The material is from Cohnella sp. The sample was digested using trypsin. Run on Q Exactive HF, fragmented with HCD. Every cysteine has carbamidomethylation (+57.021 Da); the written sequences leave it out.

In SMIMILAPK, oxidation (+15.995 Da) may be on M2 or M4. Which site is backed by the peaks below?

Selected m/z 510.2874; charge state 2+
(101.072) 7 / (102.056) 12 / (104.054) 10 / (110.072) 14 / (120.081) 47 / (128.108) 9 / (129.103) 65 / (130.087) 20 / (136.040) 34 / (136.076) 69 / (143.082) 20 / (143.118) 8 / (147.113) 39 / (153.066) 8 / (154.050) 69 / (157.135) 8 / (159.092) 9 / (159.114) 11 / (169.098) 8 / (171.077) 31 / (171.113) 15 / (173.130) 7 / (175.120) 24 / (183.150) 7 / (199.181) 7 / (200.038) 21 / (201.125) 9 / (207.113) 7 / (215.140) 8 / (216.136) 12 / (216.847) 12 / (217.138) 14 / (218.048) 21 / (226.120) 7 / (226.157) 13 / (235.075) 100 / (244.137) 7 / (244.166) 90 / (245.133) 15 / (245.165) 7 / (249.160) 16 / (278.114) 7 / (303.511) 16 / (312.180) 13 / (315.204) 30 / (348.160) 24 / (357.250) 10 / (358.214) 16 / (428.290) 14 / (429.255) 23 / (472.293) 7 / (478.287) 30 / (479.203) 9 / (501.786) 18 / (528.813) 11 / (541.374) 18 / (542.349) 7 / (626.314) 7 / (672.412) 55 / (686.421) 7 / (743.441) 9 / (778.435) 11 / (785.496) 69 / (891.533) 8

What is seen for b2 at 235.075, y6 at 672.412 and y7 at 785.496 fits M2 and does not fit M4. The answer is M2, corresponding to SM[Oxidation]IMILAPK.

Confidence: very high, 99%
Annotated peaks: 104.05 imm(M), 129.10 y1-H2O, 130.09 y1-NH3, 147.11 y1, 171.08 b2-CH4SO, 226.16 y2-H2O, 235.08 b2, 244.17 y2, 315.20 y3, 348.16 b3, 358.21 int(IMI), 428.29 y4, 429.26 int(MILA), 478.29 precursor-CH4SO++, 479.20 b4, 541.37 y5, 672.41 y6, 785.50 y7